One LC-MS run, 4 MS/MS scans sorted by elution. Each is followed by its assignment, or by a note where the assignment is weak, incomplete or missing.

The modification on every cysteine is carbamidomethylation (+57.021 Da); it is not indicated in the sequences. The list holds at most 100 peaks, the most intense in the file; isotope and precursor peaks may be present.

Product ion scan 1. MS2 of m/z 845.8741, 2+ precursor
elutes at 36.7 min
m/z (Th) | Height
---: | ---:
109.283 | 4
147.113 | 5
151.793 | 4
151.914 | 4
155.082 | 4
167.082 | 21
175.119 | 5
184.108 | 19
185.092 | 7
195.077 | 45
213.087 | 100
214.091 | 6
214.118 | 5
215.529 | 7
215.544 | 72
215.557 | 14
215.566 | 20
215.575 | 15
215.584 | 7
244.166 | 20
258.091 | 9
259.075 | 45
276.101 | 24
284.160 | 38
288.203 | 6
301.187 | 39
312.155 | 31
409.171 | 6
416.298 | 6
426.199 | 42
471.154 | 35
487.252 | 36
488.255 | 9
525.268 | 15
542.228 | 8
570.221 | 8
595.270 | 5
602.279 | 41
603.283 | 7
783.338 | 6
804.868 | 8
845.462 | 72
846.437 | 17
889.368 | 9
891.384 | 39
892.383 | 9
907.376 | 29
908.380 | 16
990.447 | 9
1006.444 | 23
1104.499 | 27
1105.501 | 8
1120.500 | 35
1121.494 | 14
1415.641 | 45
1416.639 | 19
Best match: QM[Oxidation]PDVNVSW[Oxidation]DGEGPK, probability 0.75
Ion assignments: 147.113: y1; 244.166: y2; 301.187: y3; 487.252: y5; 602.279: y6; 891.384: y8; 990.447: y9; 1104.499: y10; 1415.641: y13; 276.101: b2; 284.160: y3-NH3; 258.091: b2-H2O; 259.075: b2-NH3; 471.154: b4-NH3; 570.221: b5-NH3; 783.338: b7-NH3; 155.082: GP internal; 185.092: PD-CO internal; 213.087: PD internal; 214.118: VN internal; 312.155: PDV internal; 426.199: PDVN internal; 525.268: PDVNV internal; 214.091: PD internal M+1; 488.255: y5 M+1; 603.283: y6 M+1; 892.383: y8 M+1; 1105.501: y10 M+1; 1416.639: y13 M+1

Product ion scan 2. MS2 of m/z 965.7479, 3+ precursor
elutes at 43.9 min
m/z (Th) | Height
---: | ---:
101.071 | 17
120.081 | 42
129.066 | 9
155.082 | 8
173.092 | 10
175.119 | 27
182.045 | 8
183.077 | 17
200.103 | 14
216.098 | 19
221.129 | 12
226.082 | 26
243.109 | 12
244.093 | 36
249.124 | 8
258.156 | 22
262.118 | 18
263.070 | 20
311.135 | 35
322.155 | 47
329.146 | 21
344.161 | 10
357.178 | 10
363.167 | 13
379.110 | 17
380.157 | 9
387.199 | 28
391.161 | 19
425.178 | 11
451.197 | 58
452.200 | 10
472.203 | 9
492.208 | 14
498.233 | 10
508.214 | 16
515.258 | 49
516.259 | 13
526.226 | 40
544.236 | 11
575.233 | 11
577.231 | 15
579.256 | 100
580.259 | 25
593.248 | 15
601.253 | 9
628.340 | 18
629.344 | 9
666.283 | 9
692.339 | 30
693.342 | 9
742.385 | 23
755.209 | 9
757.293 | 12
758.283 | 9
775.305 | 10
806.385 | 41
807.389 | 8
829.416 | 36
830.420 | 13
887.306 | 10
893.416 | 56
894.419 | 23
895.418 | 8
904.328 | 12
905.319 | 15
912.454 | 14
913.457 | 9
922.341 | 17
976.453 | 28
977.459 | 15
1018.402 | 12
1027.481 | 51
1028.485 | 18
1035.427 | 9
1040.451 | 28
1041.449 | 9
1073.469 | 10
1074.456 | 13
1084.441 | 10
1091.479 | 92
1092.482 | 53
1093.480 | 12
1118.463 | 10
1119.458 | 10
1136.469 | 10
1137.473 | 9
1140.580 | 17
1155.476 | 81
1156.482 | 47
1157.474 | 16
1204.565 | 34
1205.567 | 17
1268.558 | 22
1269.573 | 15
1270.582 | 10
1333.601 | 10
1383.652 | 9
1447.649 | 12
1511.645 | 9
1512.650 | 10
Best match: EAQNTCAM[Oxidation]LTTFNEIDMSNIQEM[Dioxidation]R, probability 0.50 or EAQNTCAM[Oxidation]LTTFNEIDM[Dioxidation]SNIQEMR, probability 0.35
Same sequence; the site is what is uncertain.
Ion assignments, assuming the first: 175.119: y1; 1040.451: y8; 1155.476: y9; 1268.558: y10; 1511.645: y12; 329.146: b3; 544.236: b5; 775.305: b7; 922.341: b8; 1035.427: b9; 1136.469: b10; 183.077: b2-H2O; 311.135: b3-H2O; 425.178: b4-H2O; 526.226: b5-H2O; 757.293: b7-H2O; 758.283: b7-NH3; 904.328: b8-H2O; 905.319: b8-NH3; 1018.402: b9-NH3; 1118.463: b10-H2O; 173.092: a2; 357.178: NEI internal; 363.167: TFN internal; 379.110: CAM[Oxidation] internal; 391.161: FNE internal; 472.203: NEID internal; 492.208: TFNE internal; 101.071: imm(Q); 120.081: imm(F); 1041.449: y8 M+1; 1119.458: b10-H2O M+1; 1137.473: b10 M+1; 1156.482: y9 M+1; 1512.650: y12 M+1

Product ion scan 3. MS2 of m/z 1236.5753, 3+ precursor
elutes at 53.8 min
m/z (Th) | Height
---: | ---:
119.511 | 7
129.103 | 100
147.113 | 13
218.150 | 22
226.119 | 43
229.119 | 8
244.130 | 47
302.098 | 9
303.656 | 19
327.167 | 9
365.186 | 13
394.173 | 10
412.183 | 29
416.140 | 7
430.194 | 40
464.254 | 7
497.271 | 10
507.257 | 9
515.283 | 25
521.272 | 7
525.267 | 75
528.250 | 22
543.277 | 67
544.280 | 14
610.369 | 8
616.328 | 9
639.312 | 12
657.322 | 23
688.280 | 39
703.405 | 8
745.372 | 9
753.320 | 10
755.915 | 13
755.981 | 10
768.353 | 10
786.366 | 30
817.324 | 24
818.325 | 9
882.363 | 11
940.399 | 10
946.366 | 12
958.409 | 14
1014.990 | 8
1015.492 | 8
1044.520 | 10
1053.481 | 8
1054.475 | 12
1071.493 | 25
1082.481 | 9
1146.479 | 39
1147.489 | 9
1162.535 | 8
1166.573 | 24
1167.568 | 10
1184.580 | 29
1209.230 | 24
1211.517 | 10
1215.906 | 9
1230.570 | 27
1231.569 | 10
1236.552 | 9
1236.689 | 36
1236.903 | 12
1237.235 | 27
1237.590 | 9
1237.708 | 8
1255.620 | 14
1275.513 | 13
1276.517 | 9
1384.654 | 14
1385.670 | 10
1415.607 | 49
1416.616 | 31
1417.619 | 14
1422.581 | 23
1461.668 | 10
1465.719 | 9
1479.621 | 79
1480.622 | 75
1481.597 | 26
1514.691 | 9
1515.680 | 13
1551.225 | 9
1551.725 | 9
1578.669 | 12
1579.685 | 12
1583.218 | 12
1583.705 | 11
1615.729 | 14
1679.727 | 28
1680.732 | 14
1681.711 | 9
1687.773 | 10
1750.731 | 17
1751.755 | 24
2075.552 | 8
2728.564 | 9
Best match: EGDKINEGDLIAEVETDKATVGFESLEECYM[Oxidation]AK picked at isotope +1, probability 0.99
Ion assignments: 147.113: y1; 218.150: y2; 365.186: y3; 528.250: y4; 688.280: y5; 817.324: y6; 946.366: y7; 1146.479: y9; 1275.513: y10; 1422.581: y11; 1479.621: y12; 1578.669: y13; 1679.727: y14; 302.098: b3; 430.194: b4; 543.277: b5; 657.322: b6; 786.366: b7; 958.409: b9; 1071.493: b10; 1184.580: b11; 1255.620: b12; 1384.654: b13; 129.103: y1-H2O; 753.320: y6-CH4SO; 882.363: y7-CH4SO; 1082.481: y9-CH4SO; 1415.607: y12-CH4SO; 1514.691: y13-CH4SO; 1615.729: y14-CH4SO; 412.183: b4-H2O; 525.267: b5-H2O; 639.312: b6-H2O; 768.353: b7-H2O; 940.399: b9-H2O; 1053.481: b10-H2O; 1054.475: b10-NH3; 1166.573: b11-H2O; 1465.719: b14-H2O; 515.283: a5; 1230.570: precursor-NH3+++; 229.119: DL internal; 244.130: DK internal; 416.140: NEGD internal; 544.280: b5 M+1; 818.325: y6 M+1; 1147.489: y9 M+1; 1167.568: b11-H2O M+1; 1276.517: y10 M+1; 1385.670: b13 M+1; 1416.616: y12-CH4SO M+1; 1417.619: y12-CH4SO M+2; 1480.622: y12 M+1; 1579.685: y13 M+1; 1680.732: y14 M+1

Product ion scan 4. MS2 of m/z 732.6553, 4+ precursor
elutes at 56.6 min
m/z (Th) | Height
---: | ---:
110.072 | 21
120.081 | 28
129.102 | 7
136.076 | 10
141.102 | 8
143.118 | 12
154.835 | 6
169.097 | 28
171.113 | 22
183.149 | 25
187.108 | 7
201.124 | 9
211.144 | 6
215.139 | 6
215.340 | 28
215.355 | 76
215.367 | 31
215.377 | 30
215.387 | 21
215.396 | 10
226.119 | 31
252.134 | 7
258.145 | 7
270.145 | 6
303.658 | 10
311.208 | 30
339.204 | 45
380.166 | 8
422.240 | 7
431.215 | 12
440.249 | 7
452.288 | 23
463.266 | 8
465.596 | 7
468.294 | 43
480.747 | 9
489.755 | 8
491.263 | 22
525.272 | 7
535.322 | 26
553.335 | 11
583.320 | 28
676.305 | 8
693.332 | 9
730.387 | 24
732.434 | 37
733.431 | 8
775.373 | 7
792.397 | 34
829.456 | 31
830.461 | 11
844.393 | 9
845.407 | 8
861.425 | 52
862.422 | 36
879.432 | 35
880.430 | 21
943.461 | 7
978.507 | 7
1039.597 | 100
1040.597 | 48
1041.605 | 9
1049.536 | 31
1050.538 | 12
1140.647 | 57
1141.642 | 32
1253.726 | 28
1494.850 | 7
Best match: QNHVVDVSVAVSTPAGLITPIVFN[Deamidated]AHIK, probability 0.98
Ion assignments: 468.294: y4; 583.320: y5; 730.387: y6; 829.456: y7; 1039.597: y9; 1140.647: y10; 1253.726: y11; 1494.850: y14; 380.166: b3; 693.332: b6; 792.397: b7; 879.432: b8; 978.507: b9; 489.755: b9++; 1049.536: b10; 525.272: b10++; 129.102: y1-H2O; 463.266: y8-NH3++; 676.305: b6-NH3; 775.373: b7-NH3; 861.425: b8-H2O; 431.215: b8-H2O++; 480.747: b9-H2O++; 141.102: PA-CO internal; 143.118: VA-CO internal; 169.097: PA internal; 171.113: VA internal; 183.149: PI-CO internal; 187.108: VS internal; 211.144: PI internal; 215.139: IT internal; 226.119: PAG internal; 252.134: TPA-H2O internal; 258.145: SVA internal; 270.145: TPA internal; 339.204: PAGL internal; 452.288: PAGLI internal; 553.335: PAGLIT internal; 110.072: imm(H); 120.081: imm(F); 830.461: y7 M+1; 862.422: b8-H2O M+1; 880.430: b8 M+1; 1040.597: y9 M+1; 1041.605: y9 M+2; 1050.538: b10 M+1; 1141.642: y10 M+1

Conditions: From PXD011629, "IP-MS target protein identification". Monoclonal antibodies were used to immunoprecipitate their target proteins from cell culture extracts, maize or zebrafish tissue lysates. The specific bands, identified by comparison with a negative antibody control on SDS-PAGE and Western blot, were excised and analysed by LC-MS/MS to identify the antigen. Sample conditions: material: SDS-PAGE gel band of immunoprecipitate; treatment: immunoprecipitation with monoclonal antibody; extract: antibody pull-down, in-gel digest. Digest: trypsin. The technique used to fragment the peptides was HCD.